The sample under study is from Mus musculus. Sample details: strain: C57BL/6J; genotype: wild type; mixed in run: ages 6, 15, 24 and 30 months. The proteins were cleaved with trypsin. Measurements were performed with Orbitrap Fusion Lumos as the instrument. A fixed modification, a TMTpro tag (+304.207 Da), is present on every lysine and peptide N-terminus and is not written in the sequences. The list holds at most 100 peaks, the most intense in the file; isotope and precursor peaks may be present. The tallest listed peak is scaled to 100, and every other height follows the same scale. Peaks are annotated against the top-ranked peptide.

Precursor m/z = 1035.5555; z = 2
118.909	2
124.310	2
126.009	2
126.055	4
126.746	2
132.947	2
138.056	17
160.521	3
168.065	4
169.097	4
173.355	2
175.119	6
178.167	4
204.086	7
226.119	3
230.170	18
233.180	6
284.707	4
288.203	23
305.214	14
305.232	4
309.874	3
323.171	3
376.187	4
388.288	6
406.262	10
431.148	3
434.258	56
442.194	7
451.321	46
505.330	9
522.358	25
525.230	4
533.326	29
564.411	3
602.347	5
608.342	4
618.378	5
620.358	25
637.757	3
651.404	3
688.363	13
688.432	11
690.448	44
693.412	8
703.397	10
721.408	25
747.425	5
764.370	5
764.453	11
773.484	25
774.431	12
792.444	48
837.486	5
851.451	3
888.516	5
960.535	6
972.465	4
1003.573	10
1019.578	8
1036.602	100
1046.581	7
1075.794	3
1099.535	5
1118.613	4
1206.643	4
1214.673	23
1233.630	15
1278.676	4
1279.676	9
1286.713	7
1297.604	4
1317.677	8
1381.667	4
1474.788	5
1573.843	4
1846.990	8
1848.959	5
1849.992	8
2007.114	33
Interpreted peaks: y1 +K 451.321; y2 +A 522.358; y4 +PA 690.448; y5 +M[Oxidation] 837.486; y10 1278.676; b1 +E 434.258; b2 +V 533.326; b3 +S 620.358; b4 +T 721.408; b5 +A 792.444; b7 +PA 960.535; b9 +GT 1118.613; b10 +D 1233.630; y5-64 773.484; y6-64 888.516; y8-64 1046.581; y10-64 1214.673; b3-18 602.347; b4-18 703.397; b5-18 774.431; a1 406.262; a2 505.330; a4 693.412; a5 764.453; internal-AP 169.097; internal-PAG 226.119; internal-PAGTD 442.194; cleaved tag 305.214
Proposed sequence: EVSTAPAGTDM[Oxidation]PAAK (0.99)
Bond coverage: 11 of 14
Protein's organism: Mus musculus
Order taken from the database: P6-A7, G8-T9, P12-A13